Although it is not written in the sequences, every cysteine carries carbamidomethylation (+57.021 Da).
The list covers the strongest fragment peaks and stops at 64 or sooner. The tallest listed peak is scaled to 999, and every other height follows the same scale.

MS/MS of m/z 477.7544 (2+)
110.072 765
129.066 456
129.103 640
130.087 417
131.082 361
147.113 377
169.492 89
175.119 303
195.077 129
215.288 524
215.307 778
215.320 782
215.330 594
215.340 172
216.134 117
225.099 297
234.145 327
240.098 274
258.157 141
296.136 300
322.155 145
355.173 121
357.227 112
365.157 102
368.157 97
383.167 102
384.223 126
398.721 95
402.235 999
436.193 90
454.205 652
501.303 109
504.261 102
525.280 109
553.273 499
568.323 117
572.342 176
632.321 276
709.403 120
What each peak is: y1 +K at 147.113 | y2 +S at 234.145 | y4 +PA at 402.235 | y5 +V at 501.303 | y6 +A at 572.342 | y7 +H at 709.403 | y8++ +S at 398.721 | b4 at 383.167 | b5 +A at 454.205 | b6 +V at 553.273 | y1-H2O at 129.103 | y1-NH3 at 130.087 | y2-H2O at 216.134 | y4-H2O at 384.223 | b4-H2O at 365.157 | b5-H2O at 436.193 | b7-H2O at 632.321 | a2 at 131.082 | a4 at 355.173 | a6 at 525.280 | int. SH at 225.099 | int. ASH at 296.136 | imm H at 110.072
Assignment: SASHAVPASK
Certainty: 99%
Modified residues: none
Intensity explained: 60%
Bonds covered: 7 of 9
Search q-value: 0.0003
Taxon: Homo sapiens
Residues the ladder does not order: S1-A2, P7-A8

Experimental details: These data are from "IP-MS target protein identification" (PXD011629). The sample: material: SDS-PAGE gel band of immunoprecipitate; treatment: immunoprecipitation with monoclonal antibody; extract: antibody pull-down, in-gel digest. enzyme=trypsin. MS2 fragmentation method: HCD.